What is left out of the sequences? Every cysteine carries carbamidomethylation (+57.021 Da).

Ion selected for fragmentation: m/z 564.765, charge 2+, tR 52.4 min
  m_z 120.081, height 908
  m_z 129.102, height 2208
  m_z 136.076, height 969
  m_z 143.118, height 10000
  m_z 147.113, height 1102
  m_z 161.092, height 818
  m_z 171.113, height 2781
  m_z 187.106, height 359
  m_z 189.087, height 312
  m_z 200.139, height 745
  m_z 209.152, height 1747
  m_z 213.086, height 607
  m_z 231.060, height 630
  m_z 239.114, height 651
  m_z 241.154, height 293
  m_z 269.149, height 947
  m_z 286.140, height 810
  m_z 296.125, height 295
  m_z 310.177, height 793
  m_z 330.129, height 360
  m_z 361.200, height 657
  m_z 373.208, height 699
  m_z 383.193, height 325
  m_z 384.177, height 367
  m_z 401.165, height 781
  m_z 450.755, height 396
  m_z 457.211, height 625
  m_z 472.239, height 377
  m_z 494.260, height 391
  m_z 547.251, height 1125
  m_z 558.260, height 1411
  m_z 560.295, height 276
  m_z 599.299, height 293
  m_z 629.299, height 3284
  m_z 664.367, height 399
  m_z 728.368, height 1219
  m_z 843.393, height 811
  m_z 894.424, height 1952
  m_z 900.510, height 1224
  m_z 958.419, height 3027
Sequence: GIDDVATM[Oxidation]YK
Chance of being right: 0.99
Alternatives: n/a
Elemental formula: C48H77N11O18S; Monoisotopic mass: 1127.5169 Da; Explained intensity: 71%; Backbone bonds with an ion: 8 of 9; Observed mass: 1127.515 Da
Interpreted peaks: 147.113 y(1); 310.177 y(2); 457.211 y(3); 558.260 y(4); 629.299 y(5); 728.368 y(6); 843.393 y(7); 958.419 y(8); 171.113 b(2); 286.140 b(3); 401.165 b(4); 129.102 y(1)-H2O; 494.260 y(4)-CH4SO; 664.367 y(6)-CH4SO; 894.424 y(8)-CH4SO; 143.118 a(2); 231.060 int DD; 330.129 int DDV; 136.076 imm(Y)

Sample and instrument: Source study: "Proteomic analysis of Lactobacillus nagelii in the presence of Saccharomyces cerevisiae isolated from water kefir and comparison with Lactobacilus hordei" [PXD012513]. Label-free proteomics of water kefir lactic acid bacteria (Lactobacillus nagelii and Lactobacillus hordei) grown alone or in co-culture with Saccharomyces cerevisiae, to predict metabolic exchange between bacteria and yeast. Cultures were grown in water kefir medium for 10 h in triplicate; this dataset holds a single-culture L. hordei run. The sample: organism: Liquorilactobacillus hordei; strain: TMW 1.1822; material: whole culture cells; treatment: none (single culture); time: 10 hour; medium: water kefir medium. Enzyme used for proteolysis: trypsin. Measured on Q Exactive HF (HCD).